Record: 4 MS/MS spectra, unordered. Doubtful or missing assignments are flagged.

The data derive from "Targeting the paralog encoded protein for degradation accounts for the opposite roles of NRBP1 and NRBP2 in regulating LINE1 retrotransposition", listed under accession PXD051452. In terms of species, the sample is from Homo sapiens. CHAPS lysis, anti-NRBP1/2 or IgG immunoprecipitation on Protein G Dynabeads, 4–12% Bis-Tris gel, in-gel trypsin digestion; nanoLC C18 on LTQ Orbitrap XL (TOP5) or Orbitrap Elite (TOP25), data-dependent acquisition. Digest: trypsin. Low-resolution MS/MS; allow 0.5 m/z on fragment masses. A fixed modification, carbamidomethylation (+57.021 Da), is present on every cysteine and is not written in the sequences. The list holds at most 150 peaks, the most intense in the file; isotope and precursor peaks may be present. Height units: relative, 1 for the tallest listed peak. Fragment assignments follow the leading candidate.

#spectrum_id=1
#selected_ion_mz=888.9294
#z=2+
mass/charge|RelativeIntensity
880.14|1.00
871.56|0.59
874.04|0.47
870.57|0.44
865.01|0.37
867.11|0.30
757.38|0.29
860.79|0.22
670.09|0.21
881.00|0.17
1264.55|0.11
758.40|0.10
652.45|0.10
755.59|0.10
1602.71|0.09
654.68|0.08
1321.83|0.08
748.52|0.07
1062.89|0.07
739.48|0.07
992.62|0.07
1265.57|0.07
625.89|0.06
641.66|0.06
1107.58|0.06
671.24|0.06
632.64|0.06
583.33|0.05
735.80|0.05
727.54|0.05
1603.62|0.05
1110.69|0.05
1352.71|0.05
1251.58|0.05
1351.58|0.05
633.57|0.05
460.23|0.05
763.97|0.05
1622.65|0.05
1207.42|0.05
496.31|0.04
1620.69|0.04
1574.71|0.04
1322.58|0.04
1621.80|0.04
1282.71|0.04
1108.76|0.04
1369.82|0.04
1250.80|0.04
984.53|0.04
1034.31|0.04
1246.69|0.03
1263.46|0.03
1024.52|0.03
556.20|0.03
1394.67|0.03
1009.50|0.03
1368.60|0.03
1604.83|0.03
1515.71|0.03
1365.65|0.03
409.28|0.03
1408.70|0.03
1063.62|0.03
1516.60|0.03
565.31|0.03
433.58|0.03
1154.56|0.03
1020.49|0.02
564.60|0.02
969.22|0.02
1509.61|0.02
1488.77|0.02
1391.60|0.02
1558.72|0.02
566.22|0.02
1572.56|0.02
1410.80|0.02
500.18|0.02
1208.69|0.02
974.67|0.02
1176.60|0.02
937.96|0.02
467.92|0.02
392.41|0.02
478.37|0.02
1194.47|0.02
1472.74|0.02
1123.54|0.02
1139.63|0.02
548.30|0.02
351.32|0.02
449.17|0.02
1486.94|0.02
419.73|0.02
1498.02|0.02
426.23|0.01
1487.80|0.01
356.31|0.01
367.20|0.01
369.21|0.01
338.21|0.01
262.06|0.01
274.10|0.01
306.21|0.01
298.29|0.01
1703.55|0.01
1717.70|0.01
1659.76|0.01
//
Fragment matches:
409.28 y3 +FSR
583.33 y5 +SS
757.38 y7 +SS
870.57 y8 +I
763.97 y15(2+)
1020.49 b10
1107.58 b11 +S
1368.60 b14 +SSS
1515.71 b15 +F
1602.71 b16 +S
652.45 y6-18
1408.70 y14-17
1176.60 b12-18
1351.58 b14-17
670.09 y13(2+) or y6
1264.55 b13-17 or y12-17
880.14 p-18(2+)
758.40 y7+i
1108.76 b11+i
1516.60 b15+i
1603.62 b16+i
Proposed peptides: {"SYTSGPGSR[+14.0157]ISSSSFSR": "80%"}
Neutral mass: 1775.844 Da

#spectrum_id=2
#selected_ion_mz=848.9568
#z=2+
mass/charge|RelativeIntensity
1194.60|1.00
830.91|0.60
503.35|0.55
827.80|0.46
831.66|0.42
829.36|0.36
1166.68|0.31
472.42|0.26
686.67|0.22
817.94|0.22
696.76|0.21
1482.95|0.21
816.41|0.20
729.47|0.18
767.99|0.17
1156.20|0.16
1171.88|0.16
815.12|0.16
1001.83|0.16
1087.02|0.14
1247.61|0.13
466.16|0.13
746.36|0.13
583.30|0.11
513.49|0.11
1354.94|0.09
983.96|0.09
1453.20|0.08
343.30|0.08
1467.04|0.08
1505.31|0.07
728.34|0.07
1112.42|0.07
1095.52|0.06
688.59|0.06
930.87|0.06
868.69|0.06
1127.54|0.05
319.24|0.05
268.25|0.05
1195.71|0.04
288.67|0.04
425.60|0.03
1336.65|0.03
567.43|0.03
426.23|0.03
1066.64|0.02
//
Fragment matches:
343.30 y3 +PAR
503.35 y4 +C
829.36 y8
466.16 y9(2+) +T
1001.83 y10 +A
583.30 b5
868.69 b8 +LAT
1095.52 b11 +GGL
1194.60 b12 +V
1354.94 b13 +C
1336.65 b13-18
1195.71 b12+i
Proposed peptides: {"[+42.0106]-LLDAQLATGGLVCPAR": "40%"}
Neutral mass: 1695.899 Da

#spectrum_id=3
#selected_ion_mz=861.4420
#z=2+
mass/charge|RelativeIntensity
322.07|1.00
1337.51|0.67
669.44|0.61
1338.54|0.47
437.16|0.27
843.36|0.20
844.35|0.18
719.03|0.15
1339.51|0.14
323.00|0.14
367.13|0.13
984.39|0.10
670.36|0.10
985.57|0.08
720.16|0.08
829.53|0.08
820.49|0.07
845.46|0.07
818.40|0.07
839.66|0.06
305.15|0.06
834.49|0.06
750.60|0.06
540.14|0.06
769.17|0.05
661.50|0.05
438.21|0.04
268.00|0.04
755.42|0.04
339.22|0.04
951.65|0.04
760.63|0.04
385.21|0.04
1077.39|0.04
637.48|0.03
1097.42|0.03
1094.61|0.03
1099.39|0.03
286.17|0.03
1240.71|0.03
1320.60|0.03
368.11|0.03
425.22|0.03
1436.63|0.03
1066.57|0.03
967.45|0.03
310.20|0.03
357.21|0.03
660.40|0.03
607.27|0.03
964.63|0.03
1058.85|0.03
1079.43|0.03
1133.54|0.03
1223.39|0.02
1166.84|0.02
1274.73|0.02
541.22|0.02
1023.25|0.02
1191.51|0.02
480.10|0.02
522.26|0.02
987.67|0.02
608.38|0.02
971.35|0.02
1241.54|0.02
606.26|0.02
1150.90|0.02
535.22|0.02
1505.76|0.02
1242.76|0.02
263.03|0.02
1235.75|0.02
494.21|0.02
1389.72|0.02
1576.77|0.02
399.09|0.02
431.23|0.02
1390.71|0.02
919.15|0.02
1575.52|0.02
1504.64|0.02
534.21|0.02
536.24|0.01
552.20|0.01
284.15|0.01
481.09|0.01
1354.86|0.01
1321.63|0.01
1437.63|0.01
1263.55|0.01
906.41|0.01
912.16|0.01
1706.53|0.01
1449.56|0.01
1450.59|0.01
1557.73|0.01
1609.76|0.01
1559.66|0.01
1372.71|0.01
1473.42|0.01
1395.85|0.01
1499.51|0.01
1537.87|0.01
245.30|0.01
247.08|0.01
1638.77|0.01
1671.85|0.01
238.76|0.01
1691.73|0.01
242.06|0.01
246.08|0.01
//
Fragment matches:
480.10 y4
755.42 y6 +QM[+15.9949]
984.39 y8 +TQ
1097.42 y9 +L
1240.71 y10 +E[+14.0157]
1337.51 y11 +P
669.44 y11(2+)
1436.63 y12 +V
719.03 y12(2+)
286.17 b3 +ALT
385.21 b4 +V
1079.43 y9-18
1320.60 y11-17
268.00 b3-18
367.13 b4-18
607.27 b6-18
357.21 a4
368.11 b4-18+i
1241.54 y10+i
1321.63 y11-17+i
1338.54 y11+i
1437.63 y12+i
Proposed peptides: {"ALTVPE[+14.0157]LTQQM[+15.9949]FDAK": "90%"}
Mods: methylation on E6 and oxidation on M11
Mass error: -0.7 ppm
Neutral mass: 1720.869 Da

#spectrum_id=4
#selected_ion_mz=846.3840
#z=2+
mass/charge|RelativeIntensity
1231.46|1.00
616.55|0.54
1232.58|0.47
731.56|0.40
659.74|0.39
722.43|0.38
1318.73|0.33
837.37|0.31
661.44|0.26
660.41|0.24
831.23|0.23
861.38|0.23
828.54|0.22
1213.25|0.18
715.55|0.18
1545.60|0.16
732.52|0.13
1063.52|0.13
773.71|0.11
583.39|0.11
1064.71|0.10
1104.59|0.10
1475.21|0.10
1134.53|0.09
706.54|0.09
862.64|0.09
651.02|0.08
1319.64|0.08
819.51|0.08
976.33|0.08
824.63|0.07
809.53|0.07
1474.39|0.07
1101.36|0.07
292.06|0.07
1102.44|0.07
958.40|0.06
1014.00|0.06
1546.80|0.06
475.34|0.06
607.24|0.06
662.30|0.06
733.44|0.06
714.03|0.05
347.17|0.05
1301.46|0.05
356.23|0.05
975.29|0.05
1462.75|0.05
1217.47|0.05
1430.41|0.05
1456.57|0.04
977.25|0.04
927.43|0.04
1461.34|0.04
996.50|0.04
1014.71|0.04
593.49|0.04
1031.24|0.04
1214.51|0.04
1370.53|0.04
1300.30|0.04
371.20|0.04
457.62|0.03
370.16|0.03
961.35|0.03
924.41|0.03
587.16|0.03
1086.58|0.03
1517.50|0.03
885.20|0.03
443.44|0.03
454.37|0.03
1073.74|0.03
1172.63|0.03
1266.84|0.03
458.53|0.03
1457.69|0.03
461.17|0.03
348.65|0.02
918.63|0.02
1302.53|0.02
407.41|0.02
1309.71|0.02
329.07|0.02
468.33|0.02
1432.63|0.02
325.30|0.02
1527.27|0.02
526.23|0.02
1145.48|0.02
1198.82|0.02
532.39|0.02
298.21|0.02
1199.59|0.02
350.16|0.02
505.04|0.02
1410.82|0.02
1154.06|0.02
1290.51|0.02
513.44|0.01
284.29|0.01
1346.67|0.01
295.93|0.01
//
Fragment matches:
347.17 y3 +EAK
475.34 y4 +K
661.44 y6 +GE
861.38 y8 +EA
976.33 y9 +D
1063.52 y10 +S
1134.53 y11 +A
1231.46 y12 +P
616.55 y12(2+)
1318.73 y13 +S
659.74 y13(2+)
731.56 y14(2+) +E[+14.0157]
461.17 b4
831.23 b8
1217.47 b12
1545.60 b15 +KEA
773.71 b15(2+)
958.40 y9-18
1214.51 y12-17
651.02 y13-18(2+)
722.43 y14-18(2+)
356.23 b3-18
1456.57 b14-18
837.37 p-18(2+)
662.30 y6+i
977.25 y9+i
1064.71 y10+i
1232.58 y12+i
1319.64 y13+i
Proposed peptides: {"TEE[+14.0157]SPASDEAGEKEAK": "90%"}
Mods: methylation on E3
Mass error: +0.1 ppm
Protein: Non-histone chromosomal protein HMG-14 (HMGN1, P05114)
Organism: Homo sapiens
Neutral mass: 1690.753 Da